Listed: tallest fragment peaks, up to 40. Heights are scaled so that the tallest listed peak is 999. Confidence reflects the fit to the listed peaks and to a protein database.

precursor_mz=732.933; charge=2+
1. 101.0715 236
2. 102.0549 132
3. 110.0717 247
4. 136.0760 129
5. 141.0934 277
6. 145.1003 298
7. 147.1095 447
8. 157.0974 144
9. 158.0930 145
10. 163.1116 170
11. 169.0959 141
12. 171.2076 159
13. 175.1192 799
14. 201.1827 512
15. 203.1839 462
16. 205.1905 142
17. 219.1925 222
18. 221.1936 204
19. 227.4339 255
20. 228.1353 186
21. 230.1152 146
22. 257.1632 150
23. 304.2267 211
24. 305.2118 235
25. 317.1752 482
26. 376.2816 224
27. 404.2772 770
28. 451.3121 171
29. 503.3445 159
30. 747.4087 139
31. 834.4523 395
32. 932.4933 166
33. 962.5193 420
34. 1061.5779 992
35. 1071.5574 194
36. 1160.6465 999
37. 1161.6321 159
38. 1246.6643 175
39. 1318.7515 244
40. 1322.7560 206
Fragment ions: 175.1192 is y1 +R | 747.4087 is y6 | 834.4523 is y7 +S | 962.5193 is y8 +Q | 1061.5779 is y9 +V | 404.2772 is b1 +(+304.21)-V | 503.3445 is b2 +V | 158.0930 is y1-NH3 | 257.1632 is y2-NH3 | 376.2816 is a1 | 101.0715 is immonium Q | 305.2118 is cleaved tag
Candidates, best first:
- (+304.21)-VVQSMTQLVR: probable
Chemical formula: C56[13C]7H113N18[15N]O18S
Intensity explained: 39%
Bonds covered: 5 of 9
Measured neutral mass: 1463.851 Da
Order taken from the database: M5-V9

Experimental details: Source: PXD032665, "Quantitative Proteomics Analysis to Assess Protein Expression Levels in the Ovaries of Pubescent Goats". The material is from Capra hircus. Protein digestion was performed with trypsin. The mass spectrometer was Q Exactive HF.